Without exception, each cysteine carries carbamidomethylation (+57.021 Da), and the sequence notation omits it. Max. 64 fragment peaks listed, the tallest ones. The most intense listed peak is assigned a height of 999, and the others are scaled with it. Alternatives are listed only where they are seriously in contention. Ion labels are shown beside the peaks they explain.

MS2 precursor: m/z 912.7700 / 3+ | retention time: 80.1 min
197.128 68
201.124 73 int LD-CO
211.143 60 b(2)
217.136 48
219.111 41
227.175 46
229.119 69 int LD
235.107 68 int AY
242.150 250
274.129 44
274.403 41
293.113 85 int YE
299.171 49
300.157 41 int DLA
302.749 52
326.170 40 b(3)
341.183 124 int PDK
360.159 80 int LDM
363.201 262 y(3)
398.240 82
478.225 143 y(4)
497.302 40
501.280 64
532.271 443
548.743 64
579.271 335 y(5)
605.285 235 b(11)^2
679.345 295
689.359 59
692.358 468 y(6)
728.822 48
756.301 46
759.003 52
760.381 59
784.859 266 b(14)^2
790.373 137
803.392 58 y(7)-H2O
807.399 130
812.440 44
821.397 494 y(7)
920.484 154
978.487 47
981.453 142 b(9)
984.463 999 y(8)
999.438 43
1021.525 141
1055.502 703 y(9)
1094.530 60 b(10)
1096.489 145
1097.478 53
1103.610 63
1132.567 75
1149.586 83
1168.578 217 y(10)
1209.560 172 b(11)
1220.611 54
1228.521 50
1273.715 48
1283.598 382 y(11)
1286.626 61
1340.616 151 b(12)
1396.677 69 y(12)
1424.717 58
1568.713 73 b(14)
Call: LPDKPGDEELDMLDLAYELTDTSR
Posterior probability: 0.99
Modified residues: none; Chemical formula: C117H186N28O45S; Calculated mass: 2735.2848 Da; Bond coverage: 15 of 23; Taxon: Drosophila melanogaster; Order not shown by the fragments: L1-P2, K4-E9, T22-R24

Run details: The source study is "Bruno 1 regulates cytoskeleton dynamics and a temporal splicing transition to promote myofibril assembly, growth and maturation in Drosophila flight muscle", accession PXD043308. In terms of species, the sample is from Drosophila melanogaster. Sample details: material: flight muscle. For digestion, trypsin was used. Setup: Q Exactive HF, HCD.